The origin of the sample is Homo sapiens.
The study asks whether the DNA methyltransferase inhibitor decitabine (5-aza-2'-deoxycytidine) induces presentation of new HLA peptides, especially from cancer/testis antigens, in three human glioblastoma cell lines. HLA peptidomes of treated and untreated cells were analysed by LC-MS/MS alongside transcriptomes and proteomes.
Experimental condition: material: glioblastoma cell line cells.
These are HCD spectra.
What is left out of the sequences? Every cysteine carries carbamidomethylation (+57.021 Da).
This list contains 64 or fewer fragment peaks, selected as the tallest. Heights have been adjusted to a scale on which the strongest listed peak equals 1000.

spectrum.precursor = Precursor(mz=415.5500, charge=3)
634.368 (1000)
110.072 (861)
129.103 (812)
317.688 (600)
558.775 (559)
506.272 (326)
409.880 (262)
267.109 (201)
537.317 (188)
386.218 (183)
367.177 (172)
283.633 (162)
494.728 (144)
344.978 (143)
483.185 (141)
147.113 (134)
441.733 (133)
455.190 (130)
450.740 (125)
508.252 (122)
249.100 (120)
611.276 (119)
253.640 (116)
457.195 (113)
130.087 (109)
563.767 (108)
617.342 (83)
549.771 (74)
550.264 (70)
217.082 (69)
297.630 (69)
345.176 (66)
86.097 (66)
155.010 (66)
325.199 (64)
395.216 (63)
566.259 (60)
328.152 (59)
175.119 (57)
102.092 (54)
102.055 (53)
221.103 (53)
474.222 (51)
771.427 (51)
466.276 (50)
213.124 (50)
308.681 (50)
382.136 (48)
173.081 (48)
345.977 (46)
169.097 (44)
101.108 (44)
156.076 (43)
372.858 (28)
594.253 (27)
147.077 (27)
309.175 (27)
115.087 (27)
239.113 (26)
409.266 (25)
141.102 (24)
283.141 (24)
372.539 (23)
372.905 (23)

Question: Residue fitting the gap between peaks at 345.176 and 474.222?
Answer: The spacing comes out at 129.046. That corresponds to glutamate (E), residue mass 129.043.

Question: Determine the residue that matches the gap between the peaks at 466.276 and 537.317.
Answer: Taking the difference yields 71.041, in agreement with alanine (A), residue mass 71.037.

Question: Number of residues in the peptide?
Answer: It has 10 residues.

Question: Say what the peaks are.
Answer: y1 147.11, y3 466.28, y4 537.32, y5 634.37, y5++ 317.69, y6 771.43, y6++ 386.22, y7++ 450.74, y8++ 508.25, y9++ 558.78, b3 345.18, b4 474.22, b5 611.28, b9++ 549.77, y1-H2O 129.10, y1-NH3 130.09, y2-NH3++ 147.08, y5-NH3 617.34, y5-NH3++ 309.18, y7-H2O++ 441.73, y9-NH3++ 550.26, b2-NH3 213.12, b3-NH3 328.15, b4-NH3 457.20, b5-NH3 594.25, b5-NH3++ 297.63, a1 101.11, prec-NH3+++ 409.88, PA-CO internal 141.10, PA internal 169.10, TD internal 217.08, EH-CO internal 239.11, EH-H2O internal 249.10, EH internal 267.11, PAR internal 325.20, DEH internal 382.14, TDEH internal 483.19, E immonium 102.06, H immonium 110.07

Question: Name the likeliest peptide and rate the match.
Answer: KTDEHPARYK [90%]

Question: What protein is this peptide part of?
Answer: Dual specificity calcium/calmodulin-dependent 3',5'-cyclic nucleotide phosphodiesterase 1C (PDE1C, Q14123), residues 679 to 688.

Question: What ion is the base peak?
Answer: mz=634.368; ion=y5; description=the last 5 residues (PARYK), charge 1+

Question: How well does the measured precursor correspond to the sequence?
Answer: Theoretical m/z = 415.5509, thus error = -2.2 ppm.